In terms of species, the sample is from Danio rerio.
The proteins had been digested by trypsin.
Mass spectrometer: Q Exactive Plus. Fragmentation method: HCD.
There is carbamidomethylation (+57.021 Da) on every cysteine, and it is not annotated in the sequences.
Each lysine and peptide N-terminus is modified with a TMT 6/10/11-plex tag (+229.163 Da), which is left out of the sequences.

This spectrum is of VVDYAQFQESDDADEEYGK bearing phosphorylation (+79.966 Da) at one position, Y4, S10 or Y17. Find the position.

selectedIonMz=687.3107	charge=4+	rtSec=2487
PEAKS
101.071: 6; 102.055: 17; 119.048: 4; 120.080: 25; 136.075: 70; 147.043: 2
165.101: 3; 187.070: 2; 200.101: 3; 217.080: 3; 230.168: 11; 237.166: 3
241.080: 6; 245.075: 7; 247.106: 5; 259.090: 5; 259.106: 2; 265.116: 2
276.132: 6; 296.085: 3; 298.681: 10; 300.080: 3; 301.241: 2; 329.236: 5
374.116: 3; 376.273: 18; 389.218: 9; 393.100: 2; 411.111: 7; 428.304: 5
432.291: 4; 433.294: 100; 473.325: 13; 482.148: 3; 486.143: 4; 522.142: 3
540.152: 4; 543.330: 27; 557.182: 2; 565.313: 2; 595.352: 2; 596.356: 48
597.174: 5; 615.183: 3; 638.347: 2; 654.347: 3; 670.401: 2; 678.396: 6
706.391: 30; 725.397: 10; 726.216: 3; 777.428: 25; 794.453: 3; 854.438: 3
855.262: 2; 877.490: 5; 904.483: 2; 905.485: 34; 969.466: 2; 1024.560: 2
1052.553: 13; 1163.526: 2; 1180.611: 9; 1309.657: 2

The site turns out to be S10: VVDYAQFQES[Phospho]DDADEEYGK. The assignment to S10 agrees with b4 at 706.391, b5 at 777.428 and b6 at 905.485, while the assignment to Y4 does not. With the modification on S10 there is a fit to y3++ at 298.681, y3 at 596.356 and y4 at 725.397; with it on Y17 there is not.

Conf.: 99%
Annotation: imm. Q at 101.071 | imm. E at 102.055 | imm. F at 120.080 | imm. Y at 136.075 | internal-DA at 187.070 | internal-AQ at 200.101 | internal-DE-CO at 217.080 | tag ion at 230.168 | internal-EE-H2O at 241.080 | internal-DE at 245.075 | internal-EE at 259.090 | internal-QF at 276.132 | y3++ at 298.681 | a1 at 301.241 | b1 at 329.236 | internal-DEE at 374.116 | y1 at 376.273 | b2 at 428.304 | y2 at 433.294 | b3 at 543.330 | y3 at 596.356 | a4 at 678.396 | b4 at 706.391 | y4 at 725.397 | b5 at 777.428 | y5 at 854.438 | a6 at 877.490 | b6 at 905.485 | y6 at 969.466 | a7 at 1024.560 | b7 at 1052.553 | b8 at 1180.611 | b9 at 1309.657